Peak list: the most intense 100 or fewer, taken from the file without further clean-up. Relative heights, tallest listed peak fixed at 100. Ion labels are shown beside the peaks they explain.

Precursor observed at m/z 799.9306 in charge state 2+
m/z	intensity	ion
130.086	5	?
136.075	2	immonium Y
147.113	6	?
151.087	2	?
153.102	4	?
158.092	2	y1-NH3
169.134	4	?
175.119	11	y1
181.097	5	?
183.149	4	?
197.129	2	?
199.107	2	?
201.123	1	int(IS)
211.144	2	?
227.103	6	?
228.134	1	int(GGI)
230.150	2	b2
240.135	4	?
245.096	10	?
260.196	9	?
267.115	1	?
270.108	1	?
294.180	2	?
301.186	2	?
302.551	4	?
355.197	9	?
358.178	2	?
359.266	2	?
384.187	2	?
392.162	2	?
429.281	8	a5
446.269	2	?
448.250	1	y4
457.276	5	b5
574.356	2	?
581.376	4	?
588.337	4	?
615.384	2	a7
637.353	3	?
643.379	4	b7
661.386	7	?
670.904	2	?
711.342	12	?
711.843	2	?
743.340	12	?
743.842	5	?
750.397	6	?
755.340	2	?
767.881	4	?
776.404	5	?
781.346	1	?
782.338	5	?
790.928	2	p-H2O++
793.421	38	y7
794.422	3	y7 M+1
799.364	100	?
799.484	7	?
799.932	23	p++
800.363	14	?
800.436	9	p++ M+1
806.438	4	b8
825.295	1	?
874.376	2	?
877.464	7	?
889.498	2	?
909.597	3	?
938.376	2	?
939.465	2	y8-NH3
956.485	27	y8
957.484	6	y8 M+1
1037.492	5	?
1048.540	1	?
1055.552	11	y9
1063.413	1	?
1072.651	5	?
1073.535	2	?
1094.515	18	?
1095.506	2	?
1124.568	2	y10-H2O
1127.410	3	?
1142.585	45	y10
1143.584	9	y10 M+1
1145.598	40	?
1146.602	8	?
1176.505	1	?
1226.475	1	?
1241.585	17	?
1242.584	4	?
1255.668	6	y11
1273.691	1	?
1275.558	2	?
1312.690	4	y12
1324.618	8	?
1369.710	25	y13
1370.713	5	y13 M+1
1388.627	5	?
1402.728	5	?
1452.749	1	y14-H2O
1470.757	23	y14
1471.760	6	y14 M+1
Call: KTGGISVYPFTSSVR
Match confidence: 99%
Mods: none
Formula: C72H115N19O22
Error: +0.2 ppm
Share of listed intensity explained: 40%
Cleavages seen: 10 of 14
Order not fixed by the main ion series: P9-T11, S12-V14
Another precursor seems to contribute: LPM[+15.9949]FGC[+57.0215]TDSSQVLK/2 at m/z 799.88, with 147.11 (y1) | 211.14 (b2) | 260.20 (y2) | 358.18 (b3) | 359.27 (y3) | 574.36 (y5) | 661.39 (y6) | 877.46 (y8) | 938.38 (b8) | 1037.49 (y9) | 1094.52 (y10) | 1241.59 (y11) | 1388.63 (y12)

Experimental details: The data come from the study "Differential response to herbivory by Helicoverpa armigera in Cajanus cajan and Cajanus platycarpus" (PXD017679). The sample under study is from Cajanus cajan. Digestion was done with trypsin. The mass spectrometer used for acquisition was Q Exactive HF.